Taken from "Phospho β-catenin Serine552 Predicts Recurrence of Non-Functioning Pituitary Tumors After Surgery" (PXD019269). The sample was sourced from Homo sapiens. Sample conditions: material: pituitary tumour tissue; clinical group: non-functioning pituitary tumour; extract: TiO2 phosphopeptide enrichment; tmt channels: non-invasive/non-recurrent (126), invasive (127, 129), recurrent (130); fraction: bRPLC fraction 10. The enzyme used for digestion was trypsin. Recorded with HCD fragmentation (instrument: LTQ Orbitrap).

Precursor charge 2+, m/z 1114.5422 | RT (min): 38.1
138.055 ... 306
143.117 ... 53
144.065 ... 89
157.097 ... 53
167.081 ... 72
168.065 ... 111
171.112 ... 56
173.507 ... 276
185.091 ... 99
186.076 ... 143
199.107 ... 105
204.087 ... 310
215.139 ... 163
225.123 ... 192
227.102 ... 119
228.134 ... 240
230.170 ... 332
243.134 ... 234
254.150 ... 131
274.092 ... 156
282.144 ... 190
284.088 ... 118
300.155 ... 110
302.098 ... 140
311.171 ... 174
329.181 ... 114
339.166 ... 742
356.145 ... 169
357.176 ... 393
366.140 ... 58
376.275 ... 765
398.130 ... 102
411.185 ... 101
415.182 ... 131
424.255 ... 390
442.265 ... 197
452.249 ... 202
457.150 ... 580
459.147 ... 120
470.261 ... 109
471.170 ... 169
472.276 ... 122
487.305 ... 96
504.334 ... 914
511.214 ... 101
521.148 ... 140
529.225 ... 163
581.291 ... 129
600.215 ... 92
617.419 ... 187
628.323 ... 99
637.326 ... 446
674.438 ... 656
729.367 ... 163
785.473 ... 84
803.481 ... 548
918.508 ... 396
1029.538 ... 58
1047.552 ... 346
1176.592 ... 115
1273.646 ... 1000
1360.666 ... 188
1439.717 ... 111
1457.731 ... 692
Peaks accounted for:
376.275: y1 +K(tmt)
504.334: y2 +Q
617.419: y3 +I
674.438: y4 +G
803.481: y5 +E
918.508: y6 +D
1047.552: y7 +E
1176.592: y8 +E
1273.646: y9 +P
637.326: y9++
1360.666: y10 +S
1457.731: y11 +P
729.367: y11++
243.134: b2 +EL
300.155: b3 +G
357.176: b4 +G
470.261: b5 +L
487.305: y2-NH3
785.473: y5-H2O
1029.538: y7-H2O
628.323: y9-H2O++
1439.717: y11-H2O
225.123: b2-H2O
282.144: b3-H2O
339.166: b4-H2O
452.249: b5-H2O
581.291: b6-H2O
215.139: a2
329.181: a4
442.265: a5
143.117: LG-CO internal
157.097: PS-CO internal
167.081: PS-H2O internal
171.112: LG internal
185.091: PS internal
199.107: PE-CO internal
227.102: PE internal
228.134: LGG internal
284.088: EGD-H2O internal
302.098: EGD internal
356.145: PEE internal
411.185: PSPE internal
415.182: LEGD internal
471.170: PEED internal
600.215: PEEDE internal
230.170: cleaved tag
Candidate: ELGGLEGDPSPEEDEGIQK(tmt) (confidence 0.99)
Molecular formula: C91[13C]4H151N22[15N]O38; Calculated mass: 2227.0695 Da; Bond coverage: 15 of 18; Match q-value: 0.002; Protein: Protein canopy homolog 3 (CNPY3, Q9BT09); Position in protein: 248-266; Species: Homo sapiens; Measured neutral mass: 2227.070 Da; Order not shown by the fragments: E1-L2, E6-D8